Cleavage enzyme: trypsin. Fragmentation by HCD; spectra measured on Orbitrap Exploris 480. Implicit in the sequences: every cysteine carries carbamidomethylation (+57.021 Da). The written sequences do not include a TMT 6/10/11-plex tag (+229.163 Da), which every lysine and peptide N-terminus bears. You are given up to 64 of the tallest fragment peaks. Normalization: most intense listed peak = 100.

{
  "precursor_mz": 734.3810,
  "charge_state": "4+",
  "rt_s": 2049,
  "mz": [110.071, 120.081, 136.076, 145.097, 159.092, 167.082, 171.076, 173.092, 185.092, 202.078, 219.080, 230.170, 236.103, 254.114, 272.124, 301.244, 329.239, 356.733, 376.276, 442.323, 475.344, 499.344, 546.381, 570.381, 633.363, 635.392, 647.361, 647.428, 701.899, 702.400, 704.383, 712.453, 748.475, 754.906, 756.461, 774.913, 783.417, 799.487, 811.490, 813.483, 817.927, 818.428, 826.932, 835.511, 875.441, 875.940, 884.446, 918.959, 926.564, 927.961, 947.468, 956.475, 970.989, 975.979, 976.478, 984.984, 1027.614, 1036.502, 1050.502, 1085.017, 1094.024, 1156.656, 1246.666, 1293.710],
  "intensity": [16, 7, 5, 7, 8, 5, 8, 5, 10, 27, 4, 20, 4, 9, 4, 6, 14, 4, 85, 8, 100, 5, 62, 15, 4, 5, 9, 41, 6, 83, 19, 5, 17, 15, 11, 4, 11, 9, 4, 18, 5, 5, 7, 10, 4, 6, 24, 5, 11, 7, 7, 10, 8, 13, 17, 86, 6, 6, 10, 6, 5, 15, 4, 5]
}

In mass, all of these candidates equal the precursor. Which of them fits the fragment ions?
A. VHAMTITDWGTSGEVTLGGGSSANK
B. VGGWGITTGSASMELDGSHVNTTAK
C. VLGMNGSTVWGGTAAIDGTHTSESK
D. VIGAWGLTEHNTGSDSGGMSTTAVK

D, sequence VIGAWGLTEHNTGSDSGGMSTTAVK. Counting the matched b and y ions gives 4 for A, 2 for B, 4 for C and 27 for D.

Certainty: very strong, 99%
Ion assignments: imm. H (110.071), internal TA-CO (145.097), imm. W (159.092), internal TA (173.092), internal MS (219.080), intact tag (230.170), a1 (301.244), b1 (329.239), y1 (376.276), b2 (442.323), y2 (475.344), b3 (499.344), y3 (546.381), b4 (570.381), b10(2+) (647.361), y4 (647.428), b11(2+) (704.383), y5 (748.475), b12(2+) (754.906), b5 (756.461), b13(2+) (783.417), b6 (813.483), b14-H2O(2+) (817.927), b14-NH3(2+) (818.428), b14(2+) (826.932), y6 (835.511), b15-H2O(2+) (875.441), b15-NH3(2+) (875.940), b15(2+) (884.446), b16-H2O(2+) (918.959), b7 (926.564), b16(2+) (927.961), b17-H2O(2+) (947.468), b17(2+) (956.475), b18-H2O(2+) (975.979), b18-NH3(2+) (976.478), b18(2+) (984.984), b8 (1027.614), b19(2+) (1050.502), b20-H2O(2+) (1085.017), b20(2+) (1094.024), b9 (1156.656), b10 (1293.710)